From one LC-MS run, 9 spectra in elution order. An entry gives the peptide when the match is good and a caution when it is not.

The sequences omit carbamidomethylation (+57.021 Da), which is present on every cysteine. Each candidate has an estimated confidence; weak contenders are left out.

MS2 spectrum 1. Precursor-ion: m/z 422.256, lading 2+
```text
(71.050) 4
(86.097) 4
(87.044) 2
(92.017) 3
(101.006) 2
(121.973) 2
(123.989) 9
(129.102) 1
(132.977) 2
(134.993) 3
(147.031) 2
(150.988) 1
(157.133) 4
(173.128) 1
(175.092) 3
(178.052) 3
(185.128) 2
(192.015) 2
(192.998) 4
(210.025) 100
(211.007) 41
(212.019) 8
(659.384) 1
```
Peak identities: y6 = 659.38 | b2 = 185.13 | a2 = 157.13 | immonium L/I = 86.10
Best candidate: ALAVEGKR
How sure: uncertain, 60%
Also possible: none in contention

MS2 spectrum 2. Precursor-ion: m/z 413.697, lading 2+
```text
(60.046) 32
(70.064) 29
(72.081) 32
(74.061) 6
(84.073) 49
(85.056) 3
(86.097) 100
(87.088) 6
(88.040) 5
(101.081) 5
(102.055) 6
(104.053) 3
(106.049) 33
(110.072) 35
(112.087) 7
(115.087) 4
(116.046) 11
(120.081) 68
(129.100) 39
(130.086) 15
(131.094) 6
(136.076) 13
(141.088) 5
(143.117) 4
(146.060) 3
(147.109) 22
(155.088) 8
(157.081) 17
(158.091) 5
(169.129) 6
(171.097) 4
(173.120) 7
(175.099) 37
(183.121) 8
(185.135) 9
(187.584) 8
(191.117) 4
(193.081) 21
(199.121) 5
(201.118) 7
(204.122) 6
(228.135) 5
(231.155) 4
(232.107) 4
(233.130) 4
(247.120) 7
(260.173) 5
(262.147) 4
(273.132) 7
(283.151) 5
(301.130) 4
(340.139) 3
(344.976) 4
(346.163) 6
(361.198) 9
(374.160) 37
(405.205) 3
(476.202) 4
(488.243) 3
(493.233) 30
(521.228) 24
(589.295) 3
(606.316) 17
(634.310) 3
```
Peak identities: y1 = 106.05 | y2 = 193.08 | b3 = 374.16 | b4 = 521.23 | b5 = 634.31 | y1-18 = 88.04 | a3 = 346.16 | a4 = 493.23 | a5 = 606.32 | immonium L/I = 86.10 | immonium R-17 = 112.09 | immonium F = 120.08
Best candidate: RGCFLSS
How sure: probable, 95%
Also possible: none in contention
Theoretical neutral mass: 825.3803 Da
Cleavages seen: 4 of 6

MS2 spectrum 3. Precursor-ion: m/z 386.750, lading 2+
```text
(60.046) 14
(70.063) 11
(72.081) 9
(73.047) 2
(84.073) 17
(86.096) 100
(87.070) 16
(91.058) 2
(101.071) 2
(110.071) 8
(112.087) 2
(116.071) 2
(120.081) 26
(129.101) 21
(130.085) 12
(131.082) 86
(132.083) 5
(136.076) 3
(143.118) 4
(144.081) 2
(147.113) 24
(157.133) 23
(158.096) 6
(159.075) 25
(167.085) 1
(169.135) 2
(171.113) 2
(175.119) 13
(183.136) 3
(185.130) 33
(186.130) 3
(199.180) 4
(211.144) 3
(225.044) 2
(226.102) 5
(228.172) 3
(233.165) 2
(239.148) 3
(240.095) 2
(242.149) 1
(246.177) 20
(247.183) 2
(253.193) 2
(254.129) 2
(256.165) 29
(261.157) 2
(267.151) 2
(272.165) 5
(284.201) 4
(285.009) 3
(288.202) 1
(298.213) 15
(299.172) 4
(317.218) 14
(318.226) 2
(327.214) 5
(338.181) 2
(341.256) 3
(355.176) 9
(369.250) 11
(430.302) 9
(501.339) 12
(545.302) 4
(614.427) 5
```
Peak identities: y1 = 147.11 | y2 = 246.18 | y3 = 317.22 | y4 = 430.30 | y5 = 501.34 | y6 = 614.43 | b2 = 159.08 | b3 = 272.17 | y1-18 = 129.10 | y1-17 = 130.09 | y2-18 = 228.17 | a2 = 131.08 | AV-28 internal = 143.12 | AL-28 internal = 157.13 | AV internal = 171.11 | AL internal = 185.13 | ALA internal = 256.17 | LAL internal = 298.21 | ALAL internal = 369.25 | immonium S = 60.05 | immonium V = 72.08 | immonium L/I = 86.10
Best candidate: SALALAVK
How sure: secure, 99%
Also possible: none in contention
Theoretical neutral mass: 771.4854 Da
Cleavages seen: 6 of 7
Protein: Proteasome subunit alpha type-4 (Psma4, Q9R1P0)
Location: 188-195
Species: Mus musculus

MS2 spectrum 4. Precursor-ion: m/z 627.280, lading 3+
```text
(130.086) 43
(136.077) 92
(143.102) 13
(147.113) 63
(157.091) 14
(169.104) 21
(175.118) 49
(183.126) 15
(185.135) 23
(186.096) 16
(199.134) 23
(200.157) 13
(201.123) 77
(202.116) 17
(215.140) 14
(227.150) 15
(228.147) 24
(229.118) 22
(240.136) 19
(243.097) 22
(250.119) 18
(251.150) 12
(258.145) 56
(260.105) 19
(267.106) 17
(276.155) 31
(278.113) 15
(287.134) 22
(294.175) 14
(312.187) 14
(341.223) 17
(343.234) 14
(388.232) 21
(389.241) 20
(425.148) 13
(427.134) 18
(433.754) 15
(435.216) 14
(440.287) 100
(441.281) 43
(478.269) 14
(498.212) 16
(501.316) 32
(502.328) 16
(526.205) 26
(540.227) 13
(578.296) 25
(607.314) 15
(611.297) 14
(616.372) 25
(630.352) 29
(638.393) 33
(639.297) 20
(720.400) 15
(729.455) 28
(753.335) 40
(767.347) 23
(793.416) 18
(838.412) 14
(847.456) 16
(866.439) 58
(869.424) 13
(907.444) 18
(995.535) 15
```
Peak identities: y1 = 175.12 | y3 = 388.23 | y4 = 501.32 | y5 = 630.35 | y6 = 793.42 | b2 = 278.11 | b3 = 425.15 | b2-18 = 260.11 | a2 = 250.12 | immonium Y = 136.08
Best candidate: NYM(ox)SNPSYNYEIVNR
How sure: secure, 99%
Also possible: none in contention
Theoretical neutral mass: 1878.8207 Da
Cleavages seen: 7 of 14
Protein: Cytoplasmic dynein 1 heavy chain 1 (Dync1h1, Q9JHU4)
Location: 3368-3382
Species: Mus musculus

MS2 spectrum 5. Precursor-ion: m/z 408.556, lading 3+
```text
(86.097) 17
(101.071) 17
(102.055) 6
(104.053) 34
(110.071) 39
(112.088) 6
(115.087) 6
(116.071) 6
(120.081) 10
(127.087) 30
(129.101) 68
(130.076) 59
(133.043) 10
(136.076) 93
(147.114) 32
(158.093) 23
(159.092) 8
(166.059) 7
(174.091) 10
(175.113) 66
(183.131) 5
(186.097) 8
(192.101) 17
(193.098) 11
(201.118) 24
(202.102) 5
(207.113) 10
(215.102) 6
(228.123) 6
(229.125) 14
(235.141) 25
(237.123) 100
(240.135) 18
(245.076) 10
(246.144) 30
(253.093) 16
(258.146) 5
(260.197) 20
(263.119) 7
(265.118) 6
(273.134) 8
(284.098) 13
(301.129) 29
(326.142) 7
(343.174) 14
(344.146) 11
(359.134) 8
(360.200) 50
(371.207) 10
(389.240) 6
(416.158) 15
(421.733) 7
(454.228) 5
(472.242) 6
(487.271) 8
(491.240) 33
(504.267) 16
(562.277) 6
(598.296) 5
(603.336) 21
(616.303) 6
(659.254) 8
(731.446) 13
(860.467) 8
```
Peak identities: y1 = 147.11 | y2 = 260.20 | y3 = 389.24 | y4 = 504.27 | y5 = 603.34 | y7 = 860.47 | b2 = 265.12 | y1-18 = 129.10 | y7-18(2+) = 421.73 | a2 = 237.12 | VDE internal = 344.15 | EKVD internal = 472.24 | immonium L/I = 86.10 | immonium E = 102.06 | immonium Y = 136.08
Best candidate: TYVEKVDELK
How sure: secure, 99%
Also possible: none in contention
Theoretical neutral mass: 1222.6445 Da
Cleavages seen: 7 of 9
Protein: Acyl-CoA-binding protein (Dbi, P31786)
Location: 73-82
Species: Mus musculus
Apparently also in the isolation window: YHDWGAMNAR, 3+, precursor 407.51. Ions: b2 = 301.13 | y3 = 360.20 | b3 = 416.16 | y4 = 491.24 | y5 = 562.28 | b5 = 659.25

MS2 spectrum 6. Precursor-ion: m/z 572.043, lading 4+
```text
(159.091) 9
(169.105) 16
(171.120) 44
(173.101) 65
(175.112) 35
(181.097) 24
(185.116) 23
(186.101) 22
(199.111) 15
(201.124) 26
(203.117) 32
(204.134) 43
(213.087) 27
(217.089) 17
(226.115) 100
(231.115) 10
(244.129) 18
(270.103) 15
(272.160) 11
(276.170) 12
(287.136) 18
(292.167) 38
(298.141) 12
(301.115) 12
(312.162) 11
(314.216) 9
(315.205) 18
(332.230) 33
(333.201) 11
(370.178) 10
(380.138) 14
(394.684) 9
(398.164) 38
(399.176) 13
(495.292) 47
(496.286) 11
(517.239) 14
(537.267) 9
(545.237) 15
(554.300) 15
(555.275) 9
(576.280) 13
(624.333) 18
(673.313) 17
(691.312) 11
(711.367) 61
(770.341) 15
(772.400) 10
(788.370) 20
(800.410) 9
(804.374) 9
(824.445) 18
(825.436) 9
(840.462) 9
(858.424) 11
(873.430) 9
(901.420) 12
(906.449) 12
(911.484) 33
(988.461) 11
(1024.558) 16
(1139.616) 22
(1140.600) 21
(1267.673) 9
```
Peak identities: y2 = 204.13 | y3 = 332.23 | y4 = 495.29 | y5 = 624.33 | y6 = 711.37 | y7 = 824.45 | y8 = 911.48 | y9 = 1024.56 | y11 = 1267.67 | y14(2+) = 800.41 | y16(2+) = 906.45 | b3 = 244.13 | y3-18 = 314.22 | y3-17 = 315.21 | b3-18 = 226.12 | TAV internal = 272.16 | DGQ internal = 301.12 | PDGQ internal = 398.16 | PDGQF internal = 545.24
Best candidate: ATAVMPDGQFKDISLSEYKGK
How sure: secure, 99%
Also possible: none in contention
Theoretical neutral mass: 2284.1409 Da
Cleavages seen: 12 of 20
Protein: Peroxiredoxin-1 (Prdx1, P35700)
Location: 17-37
Species: Mus musculus

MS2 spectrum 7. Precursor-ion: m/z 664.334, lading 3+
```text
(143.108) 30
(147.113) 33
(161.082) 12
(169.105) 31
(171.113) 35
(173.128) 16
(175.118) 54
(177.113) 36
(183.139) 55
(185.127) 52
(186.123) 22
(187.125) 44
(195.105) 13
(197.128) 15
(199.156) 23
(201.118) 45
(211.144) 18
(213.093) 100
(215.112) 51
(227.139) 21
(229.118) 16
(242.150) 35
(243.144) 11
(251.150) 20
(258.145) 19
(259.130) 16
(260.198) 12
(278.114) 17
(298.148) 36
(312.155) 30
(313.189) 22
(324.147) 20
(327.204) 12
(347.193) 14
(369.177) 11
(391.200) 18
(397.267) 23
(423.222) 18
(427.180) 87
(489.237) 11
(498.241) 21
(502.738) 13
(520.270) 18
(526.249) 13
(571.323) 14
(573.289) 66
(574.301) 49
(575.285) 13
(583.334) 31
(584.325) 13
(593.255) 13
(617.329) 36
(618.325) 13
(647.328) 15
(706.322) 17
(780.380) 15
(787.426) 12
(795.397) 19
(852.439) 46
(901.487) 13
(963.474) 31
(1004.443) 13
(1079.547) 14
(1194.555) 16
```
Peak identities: y1 = 147.11 | y2 = 260.20 | y4 = 583.33 | y7 = 852.44 | y9 = 1079.55 | y11(2+) = 647.33 | y8-17 = 963.47 | y14-17(2+) = 780.38
Best candidate: VDISAPDVDVQGPDWHLK
How sure: probable, 90%
Also possible: none in contention
Theoretical neutral mass: 1989.9796 Da
Cleavages seen: 6 of 17
Protein: AHNAK nucleoprotein (Ahnak, E9Q616)
Location: 1235-1252
Species: Mus musculus
Apparently also in the isolation window: AVAALLTIPEAEK, 2+, precursor 663.39. Ions: b2 = 171.11 | b3 = 242.15 | b4 = 313.19 | y3 = 347.19 | y5 = 573.29

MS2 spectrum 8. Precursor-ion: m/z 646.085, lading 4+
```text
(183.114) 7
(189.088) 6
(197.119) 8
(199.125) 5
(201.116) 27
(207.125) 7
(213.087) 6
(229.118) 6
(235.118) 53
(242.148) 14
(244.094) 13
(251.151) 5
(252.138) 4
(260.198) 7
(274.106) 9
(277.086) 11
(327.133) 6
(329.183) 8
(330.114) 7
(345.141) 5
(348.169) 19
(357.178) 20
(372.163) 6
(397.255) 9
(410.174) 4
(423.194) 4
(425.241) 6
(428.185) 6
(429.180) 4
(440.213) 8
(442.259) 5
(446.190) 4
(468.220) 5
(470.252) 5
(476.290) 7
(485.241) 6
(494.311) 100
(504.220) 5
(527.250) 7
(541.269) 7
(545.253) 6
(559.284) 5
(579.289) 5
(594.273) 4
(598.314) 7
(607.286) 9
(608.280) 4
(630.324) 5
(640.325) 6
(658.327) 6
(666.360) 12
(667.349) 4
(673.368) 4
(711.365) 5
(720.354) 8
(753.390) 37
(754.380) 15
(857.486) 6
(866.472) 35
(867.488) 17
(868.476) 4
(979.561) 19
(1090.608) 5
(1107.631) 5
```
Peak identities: y2 = 260.20 | y3 = 397.26 | y4 = 494.31 | y6 = 666.36 | y7 = 753.39 | y8 = 866.47 | y9 = 979.56 | y10 = 1107.63 | b6 = 545.25 | b2-18 = 183.11 | b6-18 = 527.25 | b7-18 = 640.33 | b8-18 = 711.37 | GAD internal = 244.09 | SEG internal = 274.11 | SEGA internal = 345.14 | DLQ internal = 357.18
Best candidate: VTSEGALAEM(ox)LGADLQILSGDPHLK
How sure: probable, 90%
Also possible: none in contention
Theoretical neutral mass: 2580.3105 Da
Cleavages seen: 9 of 24
Protein: Retinol-binding protein 3 (Rbp3, P49194)
Location: 973-997
Species: Mus musculus

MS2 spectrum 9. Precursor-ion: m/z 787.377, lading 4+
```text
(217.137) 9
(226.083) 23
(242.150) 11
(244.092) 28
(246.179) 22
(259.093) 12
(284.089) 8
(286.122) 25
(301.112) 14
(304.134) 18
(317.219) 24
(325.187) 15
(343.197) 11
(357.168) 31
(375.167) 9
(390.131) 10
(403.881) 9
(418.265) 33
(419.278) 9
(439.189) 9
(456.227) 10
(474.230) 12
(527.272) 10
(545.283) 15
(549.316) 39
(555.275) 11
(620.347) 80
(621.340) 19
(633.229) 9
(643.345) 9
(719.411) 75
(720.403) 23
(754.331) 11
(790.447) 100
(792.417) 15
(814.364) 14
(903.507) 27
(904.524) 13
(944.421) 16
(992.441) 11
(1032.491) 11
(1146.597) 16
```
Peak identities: y2 = 246.18 | y3 = 317.22 | y4 = 418.27 | y5 = 549.32 | y6 = 620.35 | y7 = 719.41 | y8 = 790.45 | y11 = 1146.60 | b3 = 301.11 | b14(2+) = 814.36 | y12-18(2+) = 621.34 | b3-17 = 284.09 | b17-17(2+) = 992.44 | AVA internal = 242.15 | QD internal = 244.09 | EE internal = 259.09 | AMT-18 internal = 286.12 | AMT internal = 304.13 | AMTA internal = 375.17 | EEM internal = 390.13 | TEAH internal = 439.19
Best candidate: GQDM(ox)ETEAHQNKLEEMINELAVAMTAVK
How sure: uncertain, 50%
Also possible: GQDMETEAHQNKLEEM(ox)INELAVAMTAVK, uncertain, 40%
The fragments leave the site open.
Protein: Transmembrane emp24 domain-containing protein 2 (Tmed2, Q9R0Q3)
Location: 118-145
Species: Mus musculus

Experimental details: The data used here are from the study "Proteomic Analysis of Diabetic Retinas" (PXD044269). The origin of the sample is Mus musculus. The study asks how diabetes changes the retinal proteome and O-glycoproteome in mice. Retinas from streptozotocin-induced diabetic and vehicle-treated control mice were taken 12 weeks after injection and analysed by global GeLC-MS/MS proteomics, with a separate O-glycan enriched workflow. The protease used was trypsin. The data come from LTQ Orbitrap Velos.